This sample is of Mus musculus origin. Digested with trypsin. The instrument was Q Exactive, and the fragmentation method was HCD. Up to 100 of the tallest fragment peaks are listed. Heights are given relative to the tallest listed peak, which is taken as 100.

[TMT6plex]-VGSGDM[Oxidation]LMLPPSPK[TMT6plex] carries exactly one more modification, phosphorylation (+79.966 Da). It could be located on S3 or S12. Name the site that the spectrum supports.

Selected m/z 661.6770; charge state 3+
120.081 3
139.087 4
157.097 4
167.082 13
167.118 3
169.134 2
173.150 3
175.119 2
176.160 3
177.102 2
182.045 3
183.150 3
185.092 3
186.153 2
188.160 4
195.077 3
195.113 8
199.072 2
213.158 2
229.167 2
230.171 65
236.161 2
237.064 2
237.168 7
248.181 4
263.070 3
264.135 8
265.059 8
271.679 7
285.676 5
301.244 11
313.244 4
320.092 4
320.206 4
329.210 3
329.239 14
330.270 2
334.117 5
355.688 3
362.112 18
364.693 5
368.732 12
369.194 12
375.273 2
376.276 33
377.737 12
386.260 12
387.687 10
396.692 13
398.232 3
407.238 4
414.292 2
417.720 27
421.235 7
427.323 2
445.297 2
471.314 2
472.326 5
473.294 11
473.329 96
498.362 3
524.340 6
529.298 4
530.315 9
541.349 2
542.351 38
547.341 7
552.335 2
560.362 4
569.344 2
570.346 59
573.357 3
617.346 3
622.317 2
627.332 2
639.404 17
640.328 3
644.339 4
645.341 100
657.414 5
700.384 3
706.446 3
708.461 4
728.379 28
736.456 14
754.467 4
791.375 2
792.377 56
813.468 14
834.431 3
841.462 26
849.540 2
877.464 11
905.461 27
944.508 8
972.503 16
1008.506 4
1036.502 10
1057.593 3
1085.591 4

The ion evidence from b5 at 645.341, b6 at 792.377 and b7 at 905.461 matches a modified S12 and not a modification on S3. The modification is placed on S12, which gives [TMT6plex]-VGSGDM[Oxidation]LMLPPS[Phospho]PK[TMT6plex].

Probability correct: 99%
Annotation: y1 376.276, y2 473.329, y2^2+ 237.168, y3 640.328, y4^2+ 369.194, y5 834.431, y5^2+ 417.720, b1 329.239, b2 386.260, b3 473.294, b4 530.315, b5 645.341, b6 792.377, b7 905.461, b8 1036.502, y3-98 542.351, y3-18 622.317, y3-98^2+ 271.679, y4-98 639.404, y4-98^2+ 320.206, y5-98 736.456, y5-98^2+ 368.732, y6-98 849.540, y8-98^2+ 547.341, b5-18 627.332, b6-64 728.379, b7-64 841.462, b8-64 972.503, b9-64 1085.591, a1 301.244, a3 445.297, a5 617.346, a7 877.464, a8 1008.506, int(PP-28) 167.118, int(PP) 195.113, int(PS[Phospho]-28) 237.064, int(DM[Oxidation]) 263.070, int(PS[Phospho]) 265.059, int(GDM[Oxidation]) 320.092, int(PPS[Phospho]) 362.112, tag ion 230.171